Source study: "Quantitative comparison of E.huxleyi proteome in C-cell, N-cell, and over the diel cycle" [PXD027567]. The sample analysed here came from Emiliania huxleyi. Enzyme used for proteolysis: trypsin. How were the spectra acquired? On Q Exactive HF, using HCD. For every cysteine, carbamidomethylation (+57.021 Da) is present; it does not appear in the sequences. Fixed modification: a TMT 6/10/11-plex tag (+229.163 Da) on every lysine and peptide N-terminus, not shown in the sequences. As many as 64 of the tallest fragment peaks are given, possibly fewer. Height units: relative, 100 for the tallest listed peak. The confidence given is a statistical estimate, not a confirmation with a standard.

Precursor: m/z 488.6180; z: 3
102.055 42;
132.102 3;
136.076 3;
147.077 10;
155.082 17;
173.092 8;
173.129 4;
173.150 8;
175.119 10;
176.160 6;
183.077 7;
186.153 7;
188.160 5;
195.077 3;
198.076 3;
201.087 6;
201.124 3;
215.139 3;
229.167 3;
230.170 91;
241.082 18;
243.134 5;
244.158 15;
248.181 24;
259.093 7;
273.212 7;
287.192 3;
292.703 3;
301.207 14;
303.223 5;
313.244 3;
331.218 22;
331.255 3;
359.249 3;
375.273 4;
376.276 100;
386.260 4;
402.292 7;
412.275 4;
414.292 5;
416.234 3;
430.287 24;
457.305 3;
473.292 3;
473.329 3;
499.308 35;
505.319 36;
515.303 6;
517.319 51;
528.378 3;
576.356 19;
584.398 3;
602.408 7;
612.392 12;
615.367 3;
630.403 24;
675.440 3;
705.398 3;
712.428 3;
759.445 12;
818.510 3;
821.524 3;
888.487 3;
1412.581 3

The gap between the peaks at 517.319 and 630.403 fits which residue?
For a gap of 113.084, the match is leucine or isoleucine (L/I), with residue mass 113.084.

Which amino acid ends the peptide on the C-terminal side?
Lysine [K].

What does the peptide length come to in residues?
9 residues.

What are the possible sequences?
TVSLEEAEK (secure, 99%)

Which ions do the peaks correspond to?
imm E (102.055); internal EA-28 (173.092); internal SL-28 (173.129); internal EA-18 (183.077); internal EA (201.087); internal SL (201.124); internal LE-28 (215.139); whole tag (230.170); internal EE-18 (241.082); internal LE (243.134); y(2)-18^2 (244.158); internal EE (259.093); a(1) (303.223); b(1) (331.218); y(1)-17 (359.249); y(1) (376.276); a(2) (402.292); b(2)-18 (412.275); b(2) (430.287); b(3)-18 (499.308); y(2) (505.319); b(3) (517.319); y(3) (576.356); a(4) (602.408); b(4)-18 (612.392); b(4) (630.403); y(4) (705.398); b(5) (759.445); b(6) (888.487)

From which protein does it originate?
Ribosomal eL28/Mak16 domain-containing protein (EHUX00137_LOCUS43258, A0A7S3X4S7), residues 103 to 111; number of other genes with the same peptide: 1.

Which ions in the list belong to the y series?
y1, y2, y3 and y4.